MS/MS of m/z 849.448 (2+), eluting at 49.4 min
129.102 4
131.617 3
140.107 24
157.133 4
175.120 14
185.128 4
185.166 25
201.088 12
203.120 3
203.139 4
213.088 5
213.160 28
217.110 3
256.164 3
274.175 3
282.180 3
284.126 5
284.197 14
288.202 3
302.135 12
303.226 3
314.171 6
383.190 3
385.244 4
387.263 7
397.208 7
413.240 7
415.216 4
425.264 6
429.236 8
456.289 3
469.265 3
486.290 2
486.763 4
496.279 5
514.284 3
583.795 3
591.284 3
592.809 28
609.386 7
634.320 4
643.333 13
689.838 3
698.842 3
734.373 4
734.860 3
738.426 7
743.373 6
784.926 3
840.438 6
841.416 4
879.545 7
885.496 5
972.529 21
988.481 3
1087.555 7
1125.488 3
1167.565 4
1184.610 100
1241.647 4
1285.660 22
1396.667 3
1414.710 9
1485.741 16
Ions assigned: 175.120 = y1 | 288.202 = y2 | 425.264 = y3 | 609.386 = y4 | 738.426 = y5 | 885.496 = y6 | 972.529 = y7 | 486.763 = y7^2 | 1087.555 = y8 | 1184.610 = y9 | 592.809 = y9^2 | 1285.660 = y10 | 643.333 = y10^2 | 1414.710 = y11 | 1485.741 = y12 | 743.373 = y12^2 | 213.160 = b2 | 284.197 = b3 | 413.240 = b4 | 514.284 = b5 | 634.320 = y10-H2O^2 | 698.842 = y11-H2O^2 | 734.373 = y12-H2O^2 | 734.860 = y12-NH3^2 | 496.279 = b5-H2O | 185.166 = a2 | 385.244 = a4 | 840.438 = parent-H2O^2 | 157.133 = internal LA-CO | 185.128 = internal LA | 201.088 = internal AE | 213.088 = internal PD | 284.126 = internal AET-H2O | 302.135 = internal AET | 314.171 = internal EK[Propionyl]
Peptide: VLAETPDSFEK[Propionyl]HIR
ID confidence: good
Modified residues: propionylation on K11 | Backbone bonds with an ion: 12 of 13 | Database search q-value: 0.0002 | Protein's organism: Homo sapiens | Residues the ladder does not order: V1-L2

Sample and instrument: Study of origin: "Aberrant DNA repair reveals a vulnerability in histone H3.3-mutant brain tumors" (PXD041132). Species sampled: Homo sapiens. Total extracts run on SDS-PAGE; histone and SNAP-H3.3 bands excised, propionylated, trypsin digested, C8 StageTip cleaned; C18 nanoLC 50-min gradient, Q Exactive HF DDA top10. Sample details: strain: U2OS; material: cells (histone gel bands from total extract). Proteins were proteolysed with trypsin. Acquired on Q Exactive HF with HCD.